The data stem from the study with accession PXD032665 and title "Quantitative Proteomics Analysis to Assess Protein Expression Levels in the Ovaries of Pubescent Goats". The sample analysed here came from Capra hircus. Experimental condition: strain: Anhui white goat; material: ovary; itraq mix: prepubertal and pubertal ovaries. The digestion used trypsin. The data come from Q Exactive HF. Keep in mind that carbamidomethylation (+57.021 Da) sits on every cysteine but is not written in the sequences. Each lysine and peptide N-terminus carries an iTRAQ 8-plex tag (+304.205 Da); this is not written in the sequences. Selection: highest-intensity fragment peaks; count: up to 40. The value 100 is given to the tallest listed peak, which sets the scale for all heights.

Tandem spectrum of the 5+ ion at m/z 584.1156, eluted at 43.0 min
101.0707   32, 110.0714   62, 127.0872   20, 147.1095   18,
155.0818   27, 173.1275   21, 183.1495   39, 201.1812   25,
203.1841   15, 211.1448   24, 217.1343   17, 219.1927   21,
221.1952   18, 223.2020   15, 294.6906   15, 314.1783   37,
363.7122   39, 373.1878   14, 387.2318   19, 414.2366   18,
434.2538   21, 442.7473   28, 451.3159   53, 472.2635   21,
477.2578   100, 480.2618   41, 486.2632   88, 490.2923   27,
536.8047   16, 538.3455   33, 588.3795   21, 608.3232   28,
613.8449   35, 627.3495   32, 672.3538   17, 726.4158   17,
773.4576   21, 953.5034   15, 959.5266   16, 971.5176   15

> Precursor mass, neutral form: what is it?
2915.542 Da, obtained as 5 × (m/z − 1.00728).

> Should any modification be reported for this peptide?
No, none.

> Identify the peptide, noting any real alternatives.
GQHVTGSPFQFTVGPLGEGGAHK
Certainty: 99%

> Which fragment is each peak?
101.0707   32 [Q immonium], 110.0714   62 [H immonium], 127.0872   20 [GP-CO internal], 147.1095   18 [unknown],
155.0818   27 [GP internal], 173.1275   21 [unknown], 183.1495   39 [PL-CO internal], 201.1812   25 [unknown],
203.1841   15 [unknown], 211.1448   24 [PL internal], 217.1343   17 [unknown], 219.1927   21 [unknown],
221.1952   18 [unknown], 223.2020   15 [unknown], 294.6906   15 [y2^2], 314.1783   37 [b3^2],
363.7122   39 [b4^2], 373.1878   14 [PFQ internal], 387.2318   19 [y5^2], 414.2366   18 [b5^2],
434.2538   21 [unknown], 442.7473   28 [b6^2], 451.3159   53 [y1], 472.2635   21 [unknown],
477.2578   100 [b7-H2O^2], 480.2618   41 [y7^2], 486.2632   88 [b7^2], 490.2923   27 [b2],
536.8047   16 [y8^2], 538.3455   33 [unknown], 588.3795   21 [y2], 608.3232   28 [b9^2],
613.8449   35 [y10^2], 627.3495   32 [b3], 672.3538   17 [b10^2], 726.4158   17 [b4],
773.4576   21 [y5], 953.5034   15 [b7-H2O], 959.5266   16 [y7], 971.5176   15 [b7]

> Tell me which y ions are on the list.
y1, y2, y5, y7, y8 and y10.

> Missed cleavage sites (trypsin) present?
The peptide contains none.

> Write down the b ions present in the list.
b2, b3, b4, b5, b6, b7, b9 and b10.

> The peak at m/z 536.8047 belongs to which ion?
The ion y8^2 gives the peak at m/z 536.8047; it corresponds to the last 8 residues (LGEGGAHK), charge 2+.